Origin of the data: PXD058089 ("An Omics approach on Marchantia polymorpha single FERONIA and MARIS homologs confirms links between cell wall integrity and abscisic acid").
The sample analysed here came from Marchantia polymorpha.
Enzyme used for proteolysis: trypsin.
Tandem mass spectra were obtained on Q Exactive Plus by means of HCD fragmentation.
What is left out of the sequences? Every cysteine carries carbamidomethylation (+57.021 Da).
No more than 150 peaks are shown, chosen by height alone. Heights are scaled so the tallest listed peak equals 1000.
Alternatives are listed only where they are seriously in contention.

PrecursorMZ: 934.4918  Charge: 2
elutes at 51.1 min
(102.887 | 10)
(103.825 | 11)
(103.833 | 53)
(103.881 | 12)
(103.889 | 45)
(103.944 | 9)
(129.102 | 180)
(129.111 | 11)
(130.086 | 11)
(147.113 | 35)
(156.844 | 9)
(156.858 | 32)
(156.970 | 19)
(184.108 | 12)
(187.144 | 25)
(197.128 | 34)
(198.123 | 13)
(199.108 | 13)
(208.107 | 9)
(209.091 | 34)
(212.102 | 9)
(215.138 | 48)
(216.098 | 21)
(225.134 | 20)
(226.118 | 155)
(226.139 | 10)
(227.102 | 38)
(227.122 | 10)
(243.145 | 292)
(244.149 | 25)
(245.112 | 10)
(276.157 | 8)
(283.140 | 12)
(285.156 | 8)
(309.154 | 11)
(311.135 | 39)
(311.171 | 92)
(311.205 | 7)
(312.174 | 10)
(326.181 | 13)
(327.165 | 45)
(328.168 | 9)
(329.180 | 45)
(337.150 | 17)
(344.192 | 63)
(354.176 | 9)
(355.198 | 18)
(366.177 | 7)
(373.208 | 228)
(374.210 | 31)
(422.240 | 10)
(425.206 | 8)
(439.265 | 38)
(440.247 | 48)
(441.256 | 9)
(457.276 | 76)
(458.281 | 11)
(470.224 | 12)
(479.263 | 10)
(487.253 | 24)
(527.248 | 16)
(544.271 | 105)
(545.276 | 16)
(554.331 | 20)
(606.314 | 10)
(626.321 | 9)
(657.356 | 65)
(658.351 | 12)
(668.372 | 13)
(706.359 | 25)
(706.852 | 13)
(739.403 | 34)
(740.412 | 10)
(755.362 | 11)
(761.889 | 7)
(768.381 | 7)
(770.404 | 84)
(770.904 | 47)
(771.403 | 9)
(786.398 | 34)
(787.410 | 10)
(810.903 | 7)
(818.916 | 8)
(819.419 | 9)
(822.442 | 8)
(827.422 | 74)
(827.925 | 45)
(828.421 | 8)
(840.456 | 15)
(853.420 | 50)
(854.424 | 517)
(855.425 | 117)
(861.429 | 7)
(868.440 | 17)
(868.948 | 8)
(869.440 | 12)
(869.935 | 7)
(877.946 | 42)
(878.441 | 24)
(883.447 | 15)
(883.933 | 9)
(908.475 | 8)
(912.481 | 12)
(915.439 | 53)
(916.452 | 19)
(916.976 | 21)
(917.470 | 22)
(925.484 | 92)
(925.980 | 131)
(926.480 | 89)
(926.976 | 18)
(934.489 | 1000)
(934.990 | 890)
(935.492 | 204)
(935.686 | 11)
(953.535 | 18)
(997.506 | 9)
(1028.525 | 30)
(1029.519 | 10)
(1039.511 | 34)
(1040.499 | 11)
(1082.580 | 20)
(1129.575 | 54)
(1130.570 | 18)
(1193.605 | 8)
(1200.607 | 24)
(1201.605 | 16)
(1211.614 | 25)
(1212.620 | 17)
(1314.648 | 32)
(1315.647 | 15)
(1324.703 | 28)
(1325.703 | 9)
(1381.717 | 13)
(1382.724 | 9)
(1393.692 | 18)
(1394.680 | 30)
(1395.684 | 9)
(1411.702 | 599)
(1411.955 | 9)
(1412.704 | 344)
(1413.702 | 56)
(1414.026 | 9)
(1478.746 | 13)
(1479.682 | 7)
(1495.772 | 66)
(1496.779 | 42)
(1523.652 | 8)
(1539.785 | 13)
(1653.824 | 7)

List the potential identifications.
LTNKPNATIEEIGNPEK
Certainty: 0.99

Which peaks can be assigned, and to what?
934.489 prec(2+) | 934.990 prec(2+)+i | 1411.702 y13 | 1412.704 y13+i | 243.145 int. NK | 373.208 y3 | 935.492 prec(2+)+2i | 129.102 y1-H2O | 925.980 prec-NH3(2+) | 544.271 y5 | 925.484 prec-H2O(2+) | 311.171 b3-H2O | 926.480 prec-NH3(2+)+i | 770.404 y14(2+) | 457.276 b4 | 827.422 y15(2+) | 1495.772 b14 | 657.356 y6 | 344.192 int. TNK | 1413.702 y13+2i | 1129.575 y10 | 915.439 y8 | 215.138 b2 | 440.247 b4-NH3 | 770.904 y14(2+)+i | 827.925 y15(2+)+i | 329.180 b3 | 1496.779 b14+i | 877.946 y16(2+) | 227.102 int. PE | 439.265 b4-H2O | 147.113 y1 | 739.403 b7 | 209.091 int. PE-H2O | 786.398 y7 | 197.128 b2-H2O | 1314.648 y12 | 374.210 y3+i | 1394.680 y13-NH3 | 1028.525 y9 | 1324.703 b12 | 187.144 a2 | 706.359 y13(2+) | 244.149 int. NK+i | 1211.614 b11 | 878.441 y16(2+)+i | 1200.607 y11 | 487.253 y4 | 216.098 int. TN | 554.331 b5 | 1082.580 b10 | 1130.570 y10+i | 953.535 b9 | 926.976 prec-NH3(2+)+2i | 1393.692 y13-H2O | 355.198 y3-H2O | 1212.620 b11+i | 527.248 y5-NH3 | 545.276 y5+i | 1201.605 y11+i | 840.456 b8 | 1315.647 y12+i | 199.108 int. PE-CO | 1381.717 b13 | 326.181 int. TNK-H2O | 668.372 b6 | 1478.746 b14-NH3 | 1539.785 y14 | 470.224 y4-NH3 | 184.108 int. PN-CO | 283.140 int. PNA | 458.281 b4+i | 130.086 y1-NH3 | 740.412 b7+i | 606.314 b11(2+) | 1029.519 y9+i | 312.174 b3-H2O+i | 819.419 y15-NH3(2+)+i | 1325.703 b12+i | 771.403 y14(2+)+2i | 1382.724 b13+i | 1395.684 y13-NH3+i | 212.102 int. PN | 276.157 y2 | 818.916 y15-NH3(2+) | 1193.605 b11-H2O | 822.442 b8-H2O | 285.156 int. IGN | 828.421 y15(2+)+2i | 861.429 b16(2+) | 1653.824 y15 | 761.889 y14-NH3(2+) | 768.381 y7-H2O

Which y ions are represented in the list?
y1, y2, y3, y4, y5, y6, y7, y8, y9, y10, y11, y12, y13, y14, y15 and y16.